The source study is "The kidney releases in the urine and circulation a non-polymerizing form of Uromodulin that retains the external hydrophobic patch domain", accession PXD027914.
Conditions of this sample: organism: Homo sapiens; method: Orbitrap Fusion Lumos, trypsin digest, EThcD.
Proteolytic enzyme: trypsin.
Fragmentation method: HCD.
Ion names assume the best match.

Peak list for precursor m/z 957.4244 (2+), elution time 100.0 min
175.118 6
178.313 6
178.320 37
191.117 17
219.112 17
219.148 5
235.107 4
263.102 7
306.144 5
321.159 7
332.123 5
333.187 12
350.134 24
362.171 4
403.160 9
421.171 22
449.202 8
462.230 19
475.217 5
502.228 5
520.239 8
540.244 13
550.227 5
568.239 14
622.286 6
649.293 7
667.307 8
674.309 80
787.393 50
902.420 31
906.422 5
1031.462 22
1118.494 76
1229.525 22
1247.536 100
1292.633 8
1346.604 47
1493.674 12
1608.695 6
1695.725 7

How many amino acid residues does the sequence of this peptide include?
A total of 17 residues.

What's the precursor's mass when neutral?
The m/z less the proton mass (1.00728), all multiplied by 2, is 1912.834 Da.

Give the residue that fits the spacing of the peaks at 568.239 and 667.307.
For a gap of 99.068, the match is valine (V), with residue mass 99.068.

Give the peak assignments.
y1+ (175.118) | a2+ (191.117) | b2+ (219.112) | FS internal (235.107) | DF internal (263.102) | b3+ (306.144) | FSD-H2O internal (332.123) | y3+ (333.187) | FSD internal (350.134) | DFV internal (362.171) | b4-H2O+ (403.160) | b4+ (421.171) | SDFV internal (449.202) | y4+ (462.230) | a5+ (540.244) | b5-H2O+ (550.227) | b5+ (568.239) | b6-H2O+ (649.293) | b6+ (667.307) | y6+ (674.309) | y7+ (787.393) | y8+ (902.420) | y9+ (1031.462) | y10+ (1118.494) | y11-H2O+ (1229.525) | y11+ (1247.536) | y12+ (1346.604) | y13+ (1493.674) | y14+ (1608.695) | y15+ (1695.725)

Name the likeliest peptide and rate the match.
AFSDFVESEDLPDESAR
Estimated confidence: very high, 98%

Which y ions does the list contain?
y1, y3, y4, y6, y7, y8, y9, y10, y11, y12, y13, y14 and y15.

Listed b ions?
b2, b3, b4, b5 and b6.